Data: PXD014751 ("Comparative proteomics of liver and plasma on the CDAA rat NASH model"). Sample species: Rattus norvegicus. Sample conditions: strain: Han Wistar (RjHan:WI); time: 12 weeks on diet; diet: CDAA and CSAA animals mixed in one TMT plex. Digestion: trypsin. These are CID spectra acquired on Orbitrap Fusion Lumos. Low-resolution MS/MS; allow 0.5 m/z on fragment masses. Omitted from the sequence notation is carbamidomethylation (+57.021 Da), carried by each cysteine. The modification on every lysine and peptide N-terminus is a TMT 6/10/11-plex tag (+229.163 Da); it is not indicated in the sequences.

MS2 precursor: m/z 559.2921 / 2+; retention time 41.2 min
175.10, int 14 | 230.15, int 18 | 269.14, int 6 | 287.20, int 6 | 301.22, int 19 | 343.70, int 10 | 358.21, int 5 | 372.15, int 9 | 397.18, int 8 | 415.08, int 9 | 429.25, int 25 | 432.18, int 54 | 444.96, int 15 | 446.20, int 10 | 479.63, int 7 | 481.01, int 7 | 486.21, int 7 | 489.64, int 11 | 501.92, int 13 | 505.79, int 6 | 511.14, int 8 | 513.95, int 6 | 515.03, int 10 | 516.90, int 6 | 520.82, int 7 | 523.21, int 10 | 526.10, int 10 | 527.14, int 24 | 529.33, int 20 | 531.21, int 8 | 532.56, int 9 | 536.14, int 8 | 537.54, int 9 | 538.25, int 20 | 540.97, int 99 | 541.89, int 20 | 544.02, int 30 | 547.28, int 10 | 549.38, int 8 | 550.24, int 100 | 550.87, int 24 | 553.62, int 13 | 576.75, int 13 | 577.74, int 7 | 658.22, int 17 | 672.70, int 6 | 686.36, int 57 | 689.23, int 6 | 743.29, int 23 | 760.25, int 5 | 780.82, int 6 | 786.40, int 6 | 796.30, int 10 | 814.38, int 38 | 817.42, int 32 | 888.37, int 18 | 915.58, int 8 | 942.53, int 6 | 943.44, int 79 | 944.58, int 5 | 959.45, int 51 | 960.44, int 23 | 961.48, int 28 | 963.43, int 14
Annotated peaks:
175.10  y1 +R
432.18  y4 +GAE
689.23  y6 +QE
760.25  y7 +A
817.42  y8 +G
301.22  b1 +A
358.21  b2 +G
429.25  b3 +A
686.36  b5 +QE
814.38  b7 +GA
943.44  b8 +E
287.20  y2-NH3
796.30  b7-H2O
529.33  a4
786.40  a7
743.29  b6 or y7-NH3
550.24  parent-H2O 2+
944.58  b8 M+1
Potential peptides: {"AGAQEGAER": "very high"}
Theoretical neutral mass: 1116.5726 Da
Measured neutral mass: 1116.570 Da
Residues whose order the peaks leave open: Q4-E5, G6-A7